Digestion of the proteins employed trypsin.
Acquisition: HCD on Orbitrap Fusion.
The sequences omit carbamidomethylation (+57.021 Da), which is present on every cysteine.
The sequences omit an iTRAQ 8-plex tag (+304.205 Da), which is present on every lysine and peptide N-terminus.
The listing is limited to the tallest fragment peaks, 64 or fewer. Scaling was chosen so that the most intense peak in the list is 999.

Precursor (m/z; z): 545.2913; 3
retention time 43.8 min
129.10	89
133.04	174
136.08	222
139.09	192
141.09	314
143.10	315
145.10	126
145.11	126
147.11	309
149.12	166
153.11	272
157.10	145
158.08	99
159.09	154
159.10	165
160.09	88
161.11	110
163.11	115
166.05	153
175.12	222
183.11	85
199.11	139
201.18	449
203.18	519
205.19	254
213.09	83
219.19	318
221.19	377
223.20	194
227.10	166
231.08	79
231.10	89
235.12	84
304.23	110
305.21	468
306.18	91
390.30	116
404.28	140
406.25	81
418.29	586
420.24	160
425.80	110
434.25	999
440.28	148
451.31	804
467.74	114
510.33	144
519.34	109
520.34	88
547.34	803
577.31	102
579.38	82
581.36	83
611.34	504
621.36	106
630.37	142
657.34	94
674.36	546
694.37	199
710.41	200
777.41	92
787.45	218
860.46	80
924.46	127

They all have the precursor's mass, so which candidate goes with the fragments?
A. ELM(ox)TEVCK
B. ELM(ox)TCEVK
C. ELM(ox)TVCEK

Answer: A
The b and y ion matches total 9 for A, 5 for B and 5 for C.

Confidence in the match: 99%
Marked peaks:
y1 451.31
y2 611.34
y2^2+ 306.18
y3 710.41
y4^2+ 420.24
b1 434.25
b2 547.34
b3 694.37
b5 924.46
b3-64 630.37
b4-18 777.41
b5-64 860.46
a1 406.25
a2 519.34
C(cam) immonium 133.04
tag ion 305.21